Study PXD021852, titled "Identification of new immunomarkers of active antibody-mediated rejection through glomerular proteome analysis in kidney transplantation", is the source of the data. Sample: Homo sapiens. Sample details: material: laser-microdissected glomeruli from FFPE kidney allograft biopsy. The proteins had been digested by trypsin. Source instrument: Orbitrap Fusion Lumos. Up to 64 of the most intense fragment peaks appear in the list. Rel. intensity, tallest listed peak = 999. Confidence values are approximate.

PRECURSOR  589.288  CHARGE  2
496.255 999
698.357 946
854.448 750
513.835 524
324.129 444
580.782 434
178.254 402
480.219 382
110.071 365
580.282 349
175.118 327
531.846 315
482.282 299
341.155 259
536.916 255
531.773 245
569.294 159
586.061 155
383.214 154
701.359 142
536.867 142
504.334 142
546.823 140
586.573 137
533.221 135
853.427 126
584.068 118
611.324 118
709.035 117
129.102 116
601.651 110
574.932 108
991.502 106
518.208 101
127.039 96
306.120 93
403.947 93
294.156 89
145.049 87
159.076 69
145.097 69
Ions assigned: 175.118 [y1 +R] | 383.214 [y3 +AH] | 482.282 [y4 +V] | 611.324 [y5 +E] | 698.357 [y6 +S] | 854.448 [y7 +K(fo)] | 991.502 [y8 +H] | 496.255 [y8^2] | 531.773 [y9^2 +A] | 324.129 [b3 +DAH] | 480.219 [b4 +K(fo)] | 306.120 [b3-H2O] | 159.076 [a2] | 580.282 [p-H2O^2] | 294.156 [internal HK(fo)] | 110.071 [imm H] | 580.782 [p-H2O^2 13C]
Call: DAHK(fo)SEVAHR
Confidence in the match: strong
Other candidates: -
Chemical formula: C48H76N18O17 | Theoretical neutral mass: 1176.5636 Da | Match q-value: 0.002 | Source protein: Albumin (ALB, P02768) | Species: Homo sapiens | Measured neutral mass: 1176.561 Da | Order taken from the database: A8-H9